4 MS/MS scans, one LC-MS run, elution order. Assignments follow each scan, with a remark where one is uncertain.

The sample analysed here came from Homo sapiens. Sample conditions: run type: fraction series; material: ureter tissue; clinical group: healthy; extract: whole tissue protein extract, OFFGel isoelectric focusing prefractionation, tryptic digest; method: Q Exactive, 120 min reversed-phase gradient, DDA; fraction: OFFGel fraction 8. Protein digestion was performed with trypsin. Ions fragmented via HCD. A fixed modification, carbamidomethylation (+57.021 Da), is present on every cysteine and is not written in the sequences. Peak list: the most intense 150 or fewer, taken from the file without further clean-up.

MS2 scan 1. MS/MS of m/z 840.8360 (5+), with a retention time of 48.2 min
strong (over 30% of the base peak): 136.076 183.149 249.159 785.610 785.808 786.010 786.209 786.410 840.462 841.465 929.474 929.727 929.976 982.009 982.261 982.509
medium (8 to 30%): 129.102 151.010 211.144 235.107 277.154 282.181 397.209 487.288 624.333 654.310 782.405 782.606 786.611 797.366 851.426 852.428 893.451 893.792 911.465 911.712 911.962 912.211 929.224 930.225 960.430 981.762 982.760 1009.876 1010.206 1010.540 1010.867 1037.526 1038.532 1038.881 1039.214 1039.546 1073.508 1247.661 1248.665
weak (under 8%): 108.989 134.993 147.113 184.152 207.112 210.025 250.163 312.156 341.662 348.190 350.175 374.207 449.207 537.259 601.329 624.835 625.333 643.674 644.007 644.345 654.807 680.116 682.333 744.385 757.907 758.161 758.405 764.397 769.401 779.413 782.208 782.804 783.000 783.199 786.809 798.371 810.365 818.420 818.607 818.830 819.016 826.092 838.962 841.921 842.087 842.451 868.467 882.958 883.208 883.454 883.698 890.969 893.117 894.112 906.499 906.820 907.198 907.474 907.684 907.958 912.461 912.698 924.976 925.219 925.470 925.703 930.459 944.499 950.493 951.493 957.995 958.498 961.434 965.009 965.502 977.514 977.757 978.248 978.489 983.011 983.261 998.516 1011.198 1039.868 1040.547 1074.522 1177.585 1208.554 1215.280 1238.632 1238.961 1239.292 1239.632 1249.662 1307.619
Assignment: LYPIAN(deam)GNNQSPVDIKTSETKHDTSLKPISVSYNPATAK
Chance of being right: 50%
Other contenders: LYPIANGNNQSPVDIKTSETKHDTSLKPISVSYNPATAK at M+1 15%; LYPIANGN(deam)NQSPVDIKTSETKHDTSLKPISVSYNPATAK 10%; LYPIANGNN(deam)QSPVDIKTSETKHDTSLKPISVSYNPATAK 10%
Species: Homo sapiens
What each peak is, taking the likeliest candidate:
y(37)^5 M+1: 785.808
y(37)^5 M+2: 786.010
y(37)^5 M+3: 786.209
y(37)^5: 785.610
a(2): 249.159
Y immonium: 136.076
y(28)+++ M+1: 1010.206
y(12): 1247.661
y(28)+++ M+2: 1010.540
y(10): 1037.526
y(8): 851.426
b(2): 277.154
y(12) M+1: 1248.665
y(28)+++: 1009.876
y(29)+++ M+2: 1039.546
y(29)+++ M+1: 1039.214
y(28)+++ M+3: 1010.867
y(1)-H2O: 129.102
y(12)++: 624.333
y(10) M+1: 1038.532
y(29)+++: 1038.881
b(4): 487.288
y(8) M+1: 852.428
y(12)++ M+1: 624.835
y(9): 950.493
y(7): 764.397
b(34)+++: 1238.632
b(34)+++ M+3: 1239.632
a(2) M+1: 250.163
y(27)+++: 977.514
b(3): 374.207
y(18)+++: 643.674
y(6): 601.329
b(34)+++ M+1: 1238.961
y(18)+++ M+1: 644.007
y(12) M+2: 1249.662
y(18)+++ M+2: 644.345
y(18)++ M+1: 965.502
y(26)+++: 944.499
y(9) M+1: 951.493
y(12)++ M+2: 625.333
b(34)+++ M+2: 1239.292
y(1): 147.113
y(16)++: 838.962
y(18)++: 965.009
y(24)+++: 868.467

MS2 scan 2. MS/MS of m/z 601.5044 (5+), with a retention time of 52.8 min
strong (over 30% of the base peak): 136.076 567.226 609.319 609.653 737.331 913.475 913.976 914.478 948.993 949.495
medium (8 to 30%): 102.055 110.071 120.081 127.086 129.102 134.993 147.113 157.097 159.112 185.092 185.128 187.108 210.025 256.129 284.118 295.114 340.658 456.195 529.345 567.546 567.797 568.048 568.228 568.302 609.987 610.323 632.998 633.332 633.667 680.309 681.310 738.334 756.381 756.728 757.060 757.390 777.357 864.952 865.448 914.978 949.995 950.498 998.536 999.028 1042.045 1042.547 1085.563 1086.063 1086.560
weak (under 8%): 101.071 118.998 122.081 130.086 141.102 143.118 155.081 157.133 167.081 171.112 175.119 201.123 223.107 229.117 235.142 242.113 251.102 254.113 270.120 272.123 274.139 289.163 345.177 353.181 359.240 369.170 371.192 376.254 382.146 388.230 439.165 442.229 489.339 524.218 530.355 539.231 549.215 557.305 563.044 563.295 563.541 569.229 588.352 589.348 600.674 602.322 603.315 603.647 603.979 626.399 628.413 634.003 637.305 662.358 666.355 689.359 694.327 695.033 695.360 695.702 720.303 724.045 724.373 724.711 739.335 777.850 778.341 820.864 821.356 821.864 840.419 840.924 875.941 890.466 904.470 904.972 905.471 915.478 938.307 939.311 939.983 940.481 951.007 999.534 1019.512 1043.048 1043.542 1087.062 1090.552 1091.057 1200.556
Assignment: (carb)-GGHSGQLGPSSVAPSFRPEDELEHLTKK
Chance of being right: 99%
Species: Homo sapiens
What each peak is:
b(6): 567.226
y(15)++ M+1: 913.976
y(15)++: 913.475
b(8): 737.331
y(15)+++ M+1: 609.653
y(15)+++: 609.319
y(16)++: 948.993
y(16)++ M+1: 949.495
y(15)++ M+2: 914.478
y(16)+++: 632.998
y(16)+++ M+1: 633.332
y(15)+++ M+2: 609.987
y(16)++ M+2: 949.995
b(7): 680.309
b(8) M+1: 738.334
y(1)-H2O: 129.102
H immonium: 110.071
y(16)+++ M+2: 633.667
y(15)++ M+3: 914.978
y(18)++ M+1: 1042.547
int(PS): 185.092
int(PS-CO): 157.097
int(APS): 256.129
y(19)++ M+1: 1086.063
F immonium: 120.081
int(SV-CO): 159.112
int(SV): 187.108
y(19)++ M+2: 1086.560
y(18)++: 1042.045
y(16)++ M+3: 950.498
y(15)+++ M+3: 610.323
b(6)++: 284.118
y(1): 147.113
y(17)++: 998.536
b(3): 295.114
y(19)++: 1085.563
y(14)++: 864.952
int(GP-CO): 127.086
y(14)++ M+1: 865.448
E immonium: 102.055
b(7)++: 340.658
b(7) M+1: 681.310
int(SSV): 274.139
y(18)++ M+2: 1043.048
y(15)-H2O++: 904.470
y(15)-H2O++ M+1: 904.972
int(PSS-H2O): 254.113
b(8)++: 369.170
b(5): 439.165
a(6): 539.231
y(19)+++ M+1: 724.373
b(4): 382.146
int(GP): 155.081
Q immonium: 101.071
b(8) M+2: 739.335
int(LG): 171.112
y(3): 376.254
int(PSS): 272.123
y(15)-H2O++ M+2: 905.471
int(LG-CO): 143.118
y(16)+++ M+3: 634.003
y(5): 626.399
y(1)-NH3: 130.086
b(8)-NH3: 720.303
y(18)+++: 695.033
b(6)-H2O: 549.215
y(19)++ M+3: 1087.062
y(16)-H2O++ M+1: 940.481
int(PSSV): 371.192
y(19)+++ M+2: 724.711
int(PSSVA): 442.229
y(18)++ M+3: 1043.542
int(PS-H2O): 167.081
int(GPS): 242.113
y(19)+++: 724.045
int(SSVA): 345.177
y(16)-H2O++: 939.983
y(4): 489.339

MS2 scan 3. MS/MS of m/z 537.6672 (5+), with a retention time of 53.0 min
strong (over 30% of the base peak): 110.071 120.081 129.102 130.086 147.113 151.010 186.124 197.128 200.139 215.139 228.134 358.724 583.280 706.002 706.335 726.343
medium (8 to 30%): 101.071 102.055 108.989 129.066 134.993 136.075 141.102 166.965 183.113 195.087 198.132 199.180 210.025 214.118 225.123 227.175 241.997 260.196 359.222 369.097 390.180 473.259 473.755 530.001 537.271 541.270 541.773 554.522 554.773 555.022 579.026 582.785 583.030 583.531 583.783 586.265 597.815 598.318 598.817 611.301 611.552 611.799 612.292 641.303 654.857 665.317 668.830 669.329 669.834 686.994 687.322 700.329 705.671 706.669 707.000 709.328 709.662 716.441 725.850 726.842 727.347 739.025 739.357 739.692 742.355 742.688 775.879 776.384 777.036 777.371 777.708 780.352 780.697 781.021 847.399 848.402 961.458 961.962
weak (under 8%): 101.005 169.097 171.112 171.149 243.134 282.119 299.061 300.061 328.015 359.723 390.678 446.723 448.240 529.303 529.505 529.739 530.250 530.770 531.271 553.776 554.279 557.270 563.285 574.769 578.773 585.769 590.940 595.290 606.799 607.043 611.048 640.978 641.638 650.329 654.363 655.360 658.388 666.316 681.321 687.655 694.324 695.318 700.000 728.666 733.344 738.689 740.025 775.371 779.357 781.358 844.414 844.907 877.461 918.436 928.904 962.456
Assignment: EIINVGHSFHVN(deam)FEDNDNRSVLK
Chance of being right: 98%
Species: Homo sapiens
What each peak is:
y(18)+++: 706.002
F immonium: 120.081
y(18)+++ M+1: 706.335
y(1)-H2O: 129.102
a(2): 215.139
y(1): 147.113
y(6)++: 358.724
y(12)++: 726.343
H immonium: 110.071
y(1)-NH3: 130.086
y(18)+++ M+2: 706.669
y(11)++ M+1: 669.329
y(12)++ M+1: 726.842
y(11)++: 668.830
y(20)+++ M+1: 777.371
y(19)+++ M+1: 739.357
y(6)++ M+1: 359.222
y(16)++: 961.458
y(18)+++ M+3: 707.000
y(20)+++: 777.036
y(19)+++ M+2: 739.692
y(16)++ M+1: 961.962
y(13)++ M+1: 776.384
y(2): 260.196
y(19)+++: 739.025
y(8)++: 473.259
y(13)++: 775.879
a(1): 102.055
b(2)-H2O: 225.123
y(17)+++ M+1: 687.322
y(12)++ M+2: 727.347
y(6): 716.441
y(17)+++: 686.994
y(16)+++: 641.303
y(15)+++: 612.292
y(11)++ M+2: 669.834
y(20)+++ M+2: 777.708
y(9)++ M+1: 531.271
y(16)++ M+2: 962.456
y(9)++: 530.770
y(14)++: 844.414
y(17)+++ M+2: 687.655
b(2): 243.134
y(16)+++ M+1: 641.638
y(6)++ M+2: 359.723
y(19)+++ M+3: 740.025
y(10)++: 595.290
b(16)-H2O++: 918.436
int(GHS): 282.119

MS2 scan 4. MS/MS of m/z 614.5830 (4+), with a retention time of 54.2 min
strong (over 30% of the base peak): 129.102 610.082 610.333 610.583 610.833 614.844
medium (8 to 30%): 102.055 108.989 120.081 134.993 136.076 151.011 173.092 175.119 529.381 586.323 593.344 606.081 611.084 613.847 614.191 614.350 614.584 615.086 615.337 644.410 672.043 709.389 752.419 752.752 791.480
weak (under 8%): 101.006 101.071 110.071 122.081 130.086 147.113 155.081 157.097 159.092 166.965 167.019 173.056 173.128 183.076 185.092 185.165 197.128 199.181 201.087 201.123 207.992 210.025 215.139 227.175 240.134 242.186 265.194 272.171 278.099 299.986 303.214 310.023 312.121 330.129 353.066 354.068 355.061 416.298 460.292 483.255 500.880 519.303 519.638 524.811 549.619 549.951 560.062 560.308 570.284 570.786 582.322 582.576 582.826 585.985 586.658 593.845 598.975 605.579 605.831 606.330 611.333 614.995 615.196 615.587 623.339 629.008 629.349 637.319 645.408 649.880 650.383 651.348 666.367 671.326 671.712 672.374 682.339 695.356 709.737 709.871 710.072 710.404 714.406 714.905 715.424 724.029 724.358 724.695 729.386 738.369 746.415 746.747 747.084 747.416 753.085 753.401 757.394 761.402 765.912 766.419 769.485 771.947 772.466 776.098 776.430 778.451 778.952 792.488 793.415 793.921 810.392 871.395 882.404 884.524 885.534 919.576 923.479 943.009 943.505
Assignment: EAELKEAEKELHEKFDLLKR
Chance of being right: 99%
Species: Homo sapiens
What each peak is:
prec-NH3++++: 610.333
prec-NH3++++ M+1: 610.583
prec-H2O++++: 610.082
prec-NH3++++ M+2: 610.833
F immonium: 120.081
prec++++: 614.584
y(16)+++ M+1: 672.043
prec-NH3++++ M+3: 611.084
y(1): 175.119
y(6): 791.480
a(2): 173.092
a(1): 102.055
y(4): 529.381
y(9)++: 593.344
y(18)+++ M+1: 752.752
y(14)+++ M+1: 586.323
y(18)+++: 752.419
y(5): 644.410
y(16)+++: 671.712
y(11)++: 714.406
y(14)+++: 585.985
b(2)-H2O: 183.076
H immonium: 110.071
b(2): 201.087
y(10)++: 649.880
y(11)++ M+1: 714.905
y(6) M+1: 792.488
y(3): 416.298
y(18)+++ M+2: 753.085
y(19)++++ M+1: 582.576
y(19)++++: 582.322
y(19)+++ M+1: 776.430
y(9)++ M+1: 593.845
y(12)+++ M+1: 519.638
b(3)-H2O: 312.121
y(19)+++: 776.098
y(10)++ M+1: 650.383
y(16)+++ M+2: 672.374
y(14)+++ M+2: 586.658
b(6)-H2O: 682.339
y(15)++ M+1: 943.505
y(2): 303.214
int(LL-CO): 199.181
y(15)++: 943.009
y(7)++: 460.292
y(7): 919.576
b(8)-H2O: 882.404
y(12)++ M+1: 778.952
y(8)++: 524.811
y(19)++++ M+2: 582.826
int(LK): 242.186
b(12)-H2O++: 695.356
y(5) M+1: 645.408
y(12)++: 778.451
b(3): 330.129
y(4)++: 265.194
b(10)-NH3++: 570.786
y(15)+++: 629.008
y(12)+++: 519.303
int(LL): 227.175
b(10)-H2O++: 570.284